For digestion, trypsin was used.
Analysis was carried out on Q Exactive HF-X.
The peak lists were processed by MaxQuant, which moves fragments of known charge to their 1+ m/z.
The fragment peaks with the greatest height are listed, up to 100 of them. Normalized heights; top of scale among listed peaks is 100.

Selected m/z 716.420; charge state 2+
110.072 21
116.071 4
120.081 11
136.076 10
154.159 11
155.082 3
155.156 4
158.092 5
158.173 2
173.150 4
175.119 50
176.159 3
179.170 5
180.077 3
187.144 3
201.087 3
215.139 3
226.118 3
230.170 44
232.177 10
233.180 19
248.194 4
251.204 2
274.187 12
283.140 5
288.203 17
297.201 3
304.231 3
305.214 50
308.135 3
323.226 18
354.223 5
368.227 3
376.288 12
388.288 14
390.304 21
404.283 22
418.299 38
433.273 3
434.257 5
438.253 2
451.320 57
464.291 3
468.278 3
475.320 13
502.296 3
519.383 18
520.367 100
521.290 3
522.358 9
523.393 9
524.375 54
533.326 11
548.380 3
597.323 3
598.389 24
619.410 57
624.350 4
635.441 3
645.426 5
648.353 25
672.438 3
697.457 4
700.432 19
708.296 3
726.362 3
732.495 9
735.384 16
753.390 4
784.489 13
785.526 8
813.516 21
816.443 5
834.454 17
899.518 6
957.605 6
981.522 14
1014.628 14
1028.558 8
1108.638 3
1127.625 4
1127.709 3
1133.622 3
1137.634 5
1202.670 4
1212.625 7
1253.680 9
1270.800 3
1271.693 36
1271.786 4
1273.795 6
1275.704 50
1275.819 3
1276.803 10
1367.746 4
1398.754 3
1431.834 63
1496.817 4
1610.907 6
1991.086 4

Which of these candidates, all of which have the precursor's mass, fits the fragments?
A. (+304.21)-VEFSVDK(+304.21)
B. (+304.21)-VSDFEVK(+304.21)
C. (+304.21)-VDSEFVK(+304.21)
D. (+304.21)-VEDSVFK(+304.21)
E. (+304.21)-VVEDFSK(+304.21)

(+304.21)-VEDSVFK(+304.21), option D.

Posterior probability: 0.99
Peaks accounted for: 120.081 -> immonium F; 305.214 -> cleaved tag; 376.288 -> a1; 404.283 -> b1; 451.320 -> y1; 533.326 -> b2; 598.389 -> y2; 648.353 -> b3; 697.457 -> y3; 735.384 -> b4; 784.489 -> y4; 816.443 -> b5-H2O; 834.454 -> b5; 899.518 -> y5; 981.522 -> b6; 1028.558 -> y6; 1431.834 -> precursor